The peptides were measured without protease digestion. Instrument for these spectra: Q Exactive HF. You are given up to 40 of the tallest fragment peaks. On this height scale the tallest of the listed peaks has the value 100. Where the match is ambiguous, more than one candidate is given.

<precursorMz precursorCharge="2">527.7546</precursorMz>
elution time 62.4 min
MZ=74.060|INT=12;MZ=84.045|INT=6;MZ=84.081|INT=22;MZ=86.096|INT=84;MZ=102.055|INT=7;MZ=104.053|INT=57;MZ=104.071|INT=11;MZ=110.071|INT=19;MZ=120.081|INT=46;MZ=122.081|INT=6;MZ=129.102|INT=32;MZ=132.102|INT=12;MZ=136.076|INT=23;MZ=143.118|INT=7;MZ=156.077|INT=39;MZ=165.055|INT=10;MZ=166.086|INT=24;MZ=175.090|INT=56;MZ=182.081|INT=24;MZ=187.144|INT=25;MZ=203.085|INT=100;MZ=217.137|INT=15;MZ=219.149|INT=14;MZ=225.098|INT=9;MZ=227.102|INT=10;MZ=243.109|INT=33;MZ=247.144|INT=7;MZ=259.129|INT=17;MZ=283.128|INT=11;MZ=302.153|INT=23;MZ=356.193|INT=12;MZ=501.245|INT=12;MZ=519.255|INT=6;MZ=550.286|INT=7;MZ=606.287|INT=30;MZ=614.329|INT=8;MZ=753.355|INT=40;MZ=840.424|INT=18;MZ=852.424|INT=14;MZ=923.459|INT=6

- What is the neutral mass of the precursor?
  1053.495 Da, i.e. (m/z − 1.00728) × 2.

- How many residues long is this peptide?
  Peptide length = 9 residues.

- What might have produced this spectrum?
  - MAVFSYLSH (0.99)

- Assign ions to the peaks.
  immonium L/I 86.096
immonium M 104.053
immonium H 110.071
immonium F 120.081
immonium Y 136.076
y1 156.077
a2 175.090
b2 203.085
internal VF-CO 219.149
y2-H2O 225.098
y2 243.109
internal VF 247.144
b3 302.153
y3 356.193
y4-H2O 501.245
y4 519.255
y5 606.287
y6 753.355
y7 852.424
y8 923.459

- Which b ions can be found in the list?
  b2 and b3.